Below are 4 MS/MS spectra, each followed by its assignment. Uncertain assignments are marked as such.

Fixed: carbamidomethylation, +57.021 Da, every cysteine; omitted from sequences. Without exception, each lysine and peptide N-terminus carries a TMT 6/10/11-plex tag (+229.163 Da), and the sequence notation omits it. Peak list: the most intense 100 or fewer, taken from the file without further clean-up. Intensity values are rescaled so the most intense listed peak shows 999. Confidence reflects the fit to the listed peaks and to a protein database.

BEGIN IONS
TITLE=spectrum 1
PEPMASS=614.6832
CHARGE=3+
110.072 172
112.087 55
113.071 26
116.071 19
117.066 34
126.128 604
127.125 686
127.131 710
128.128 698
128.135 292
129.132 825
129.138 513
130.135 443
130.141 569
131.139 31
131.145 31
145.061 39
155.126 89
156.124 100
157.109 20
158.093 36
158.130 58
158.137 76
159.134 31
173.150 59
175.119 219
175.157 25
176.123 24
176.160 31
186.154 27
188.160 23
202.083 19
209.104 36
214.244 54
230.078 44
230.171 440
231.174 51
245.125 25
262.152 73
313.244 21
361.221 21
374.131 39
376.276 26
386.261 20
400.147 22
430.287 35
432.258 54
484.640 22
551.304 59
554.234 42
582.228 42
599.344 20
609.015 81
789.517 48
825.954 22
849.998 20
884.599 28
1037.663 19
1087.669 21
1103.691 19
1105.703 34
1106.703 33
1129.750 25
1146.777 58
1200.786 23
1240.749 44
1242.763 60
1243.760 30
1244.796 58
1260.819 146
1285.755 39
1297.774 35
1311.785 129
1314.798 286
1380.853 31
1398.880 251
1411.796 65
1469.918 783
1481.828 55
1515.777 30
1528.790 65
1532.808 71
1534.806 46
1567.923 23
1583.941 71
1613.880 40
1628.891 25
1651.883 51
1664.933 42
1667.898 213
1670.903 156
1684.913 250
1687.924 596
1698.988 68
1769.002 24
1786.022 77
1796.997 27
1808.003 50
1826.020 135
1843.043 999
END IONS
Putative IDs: no peptide assigned

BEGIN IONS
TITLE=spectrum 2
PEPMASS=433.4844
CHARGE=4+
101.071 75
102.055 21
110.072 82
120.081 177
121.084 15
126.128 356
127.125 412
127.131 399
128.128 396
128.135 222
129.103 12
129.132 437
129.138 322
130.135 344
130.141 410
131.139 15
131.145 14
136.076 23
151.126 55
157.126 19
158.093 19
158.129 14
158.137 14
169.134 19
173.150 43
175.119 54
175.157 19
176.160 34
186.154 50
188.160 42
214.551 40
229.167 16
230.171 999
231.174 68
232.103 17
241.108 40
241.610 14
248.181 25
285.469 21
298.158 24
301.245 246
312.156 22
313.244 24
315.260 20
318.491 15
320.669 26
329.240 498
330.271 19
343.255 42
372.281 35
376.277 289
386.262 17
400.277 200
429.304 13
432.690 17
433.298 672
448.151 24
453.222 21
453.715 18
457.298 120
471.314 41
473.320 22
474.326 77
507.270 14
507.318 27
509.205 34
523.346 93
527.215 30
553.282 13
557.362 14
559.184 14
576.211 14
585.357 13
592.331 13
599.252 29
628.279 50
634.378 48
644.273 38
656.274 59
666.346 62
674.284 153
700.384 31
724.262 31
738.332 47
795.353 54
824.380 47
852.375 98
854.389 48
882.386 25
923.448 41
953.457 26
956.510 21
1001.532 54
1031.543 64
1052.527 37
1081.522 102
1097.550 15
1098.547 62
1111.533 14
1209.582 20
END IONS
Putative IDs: unknown

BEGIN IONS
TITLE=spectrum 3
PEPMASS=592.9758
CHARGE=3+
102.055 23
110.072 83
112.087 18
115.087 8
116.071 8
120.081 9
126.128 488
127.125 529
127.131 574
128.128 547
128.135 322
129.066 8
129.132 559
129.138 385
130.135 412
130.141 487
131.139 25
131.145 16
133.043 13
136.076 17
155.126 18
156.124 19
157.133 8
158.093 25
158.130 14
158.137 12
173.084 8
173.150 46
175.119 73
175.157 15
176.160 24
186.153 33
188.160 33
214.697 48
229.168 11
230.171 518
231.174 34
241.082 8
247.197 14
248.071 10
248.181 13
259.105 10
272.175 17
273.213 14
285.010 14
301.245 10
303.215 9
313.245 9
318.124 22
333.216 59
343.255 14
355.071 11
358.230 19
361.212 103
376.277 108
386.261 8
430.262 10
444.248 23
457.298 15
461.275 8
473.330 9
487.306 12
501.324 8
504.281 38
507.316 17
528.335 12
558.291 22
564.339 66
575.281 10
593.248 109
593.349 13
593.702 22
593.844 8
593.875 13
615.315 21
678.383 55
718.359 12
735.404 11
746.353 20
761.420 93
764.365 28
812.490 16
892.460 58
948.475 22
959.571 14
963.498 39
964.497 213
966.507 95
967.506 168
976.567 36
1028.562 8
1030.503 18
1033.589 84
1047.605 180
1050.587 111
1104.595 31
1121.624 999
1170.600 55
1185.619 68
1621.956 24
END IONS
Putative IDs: no peptide assigned

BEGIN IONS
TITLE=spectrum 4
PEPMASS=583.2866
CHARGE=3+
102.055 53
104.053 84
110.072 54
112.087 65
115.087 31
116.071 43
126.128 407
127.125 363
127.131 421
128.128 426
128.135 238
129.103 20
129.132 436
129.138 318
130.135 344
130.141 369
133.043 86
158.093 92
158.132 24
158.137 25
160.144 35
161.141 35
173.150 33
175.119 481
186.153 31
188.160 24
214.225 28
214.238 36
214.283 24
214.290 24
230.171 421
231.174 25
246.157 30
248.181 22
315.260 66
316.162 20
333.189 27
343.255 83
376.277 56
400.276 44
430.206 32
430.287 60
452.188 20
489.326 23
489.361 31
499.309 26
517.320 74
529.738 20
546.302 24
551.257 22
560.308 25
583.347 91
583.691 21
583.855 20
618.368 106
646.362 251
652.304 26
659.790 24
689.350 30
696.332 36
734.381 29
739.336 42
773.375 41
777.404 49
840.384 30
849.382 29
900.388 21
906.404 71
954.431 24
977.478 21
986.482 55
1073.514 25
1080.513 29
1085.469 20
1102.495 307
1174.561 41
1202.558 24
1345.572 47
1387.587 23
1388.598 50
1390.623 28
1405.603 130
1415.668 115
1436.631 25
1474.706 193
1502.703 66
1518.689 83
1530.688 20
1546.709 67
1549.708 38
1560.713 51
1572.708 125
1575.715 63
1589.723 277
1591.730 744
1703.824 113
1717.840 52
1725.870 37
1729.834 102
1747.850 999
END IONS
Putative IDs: unidentified

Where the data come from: The sample was taken from Homo sapiens. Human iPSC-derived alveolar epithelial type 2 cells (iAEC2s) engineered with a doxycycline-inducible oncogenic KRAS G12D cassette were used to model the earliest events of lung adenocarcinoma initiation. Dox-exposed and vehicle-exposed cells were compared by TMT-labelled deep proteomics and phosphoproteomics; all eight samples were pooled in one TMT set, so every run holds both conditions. The protease used was trypsin. The measurements were made on Q Exactive HF-X. Peaks come from MaxQuant's processed lists, in which most multiply charged fragments are given as 1+.